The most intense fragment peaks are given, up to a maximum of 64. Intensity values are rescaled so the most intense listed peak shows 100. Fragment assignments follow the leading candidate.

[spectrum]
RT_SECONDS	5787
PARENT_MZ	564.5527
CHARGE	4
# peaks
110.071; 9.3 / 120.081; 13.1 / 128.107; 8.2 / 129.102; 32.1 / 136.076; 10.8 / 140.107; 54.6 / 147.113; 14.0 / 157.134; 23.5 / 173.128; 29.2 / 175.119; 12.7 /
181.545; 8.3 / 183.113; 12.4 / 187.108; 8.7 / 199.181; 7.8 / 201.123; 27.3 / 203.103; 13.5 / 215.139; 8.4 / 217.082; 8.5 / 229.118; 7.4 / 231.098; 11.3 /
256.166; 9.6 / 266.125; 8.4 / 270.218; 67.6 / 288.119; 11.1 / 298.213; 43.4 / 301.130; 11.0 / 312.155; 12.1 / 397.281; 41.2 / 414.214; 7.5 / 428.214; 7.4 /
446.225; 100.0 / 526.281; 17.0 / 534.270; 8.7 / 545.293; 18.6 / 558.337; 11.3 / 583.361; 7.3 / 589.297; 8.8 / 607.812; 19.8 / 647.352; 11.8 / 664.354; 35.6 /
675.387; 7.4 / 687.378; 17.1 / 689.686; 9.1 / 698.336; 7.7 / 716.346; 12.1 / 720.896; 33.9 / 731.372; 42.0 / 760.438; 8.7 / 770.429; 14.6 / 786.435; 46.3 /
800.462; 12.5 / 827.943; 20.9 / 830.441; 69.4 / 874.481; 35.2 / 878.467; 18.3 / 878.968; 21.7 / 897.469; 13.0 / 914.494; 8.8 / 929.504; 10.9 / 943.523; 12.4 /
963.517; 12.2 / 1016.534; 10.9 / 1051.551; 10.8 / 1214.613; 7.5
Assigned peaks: 147.113: y1 +K, 786.435: y6, 914.494: y7 +Q, 1051.551: y8 +H, 526.281: y8++, 1214.613: y9 +Y, 607.812: y9++, 664.354: y10++ +L, 720.896: y11++ +I, 770.429: y12++ +V, 827.943: y13++ +D, 878.467: y14++ +T, 963.517: y16++ +GL, 201.123: b2 +VT, 716.346: b7, 129.102: y1-H2O, 897.469: y7-NH3, 183.113: b2-H2O, 312.155: b3-H2O, 698.336: b7-H2O, 173.128: a2, 288.119: internal TEG, 414.214: internal LYH, 110.071: imm H, 136.076: imm Y, 878.968: y14++ iso1
Assignment: VTEGLTDVILYHQPDDK[Propionyl]KK
Estimated confidence: uncertain, 55%
Alternatives: VTEGLTDVILYHQPDDKK[Propionyl]K (outside chance, 35%)
Protein match: Heterogeneous nuclear ribonucleoprotein Q (SYNCRIP, O60506); Protein positions: 266-284; Taxon: Homo sapiens; Observed mass: 2254.182 Da

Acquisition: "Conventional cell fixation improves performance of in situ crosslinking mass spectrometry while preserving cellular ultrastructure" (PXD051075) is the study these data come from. Species in the dataset: Escherichia coli and Homo sapiens. Sample conditions: strain: A549; material: cells; treatment: 4% formaldehyde fixation; dose: 1 mM labeling reagent; time: 30 min labeling; medium: Ham's F-12K with 10% FBS. Enzyme used for proteolysis: trypsin. The mass spectrometer used was Orbitrap Eclipse, with HCD as the fragmentation method.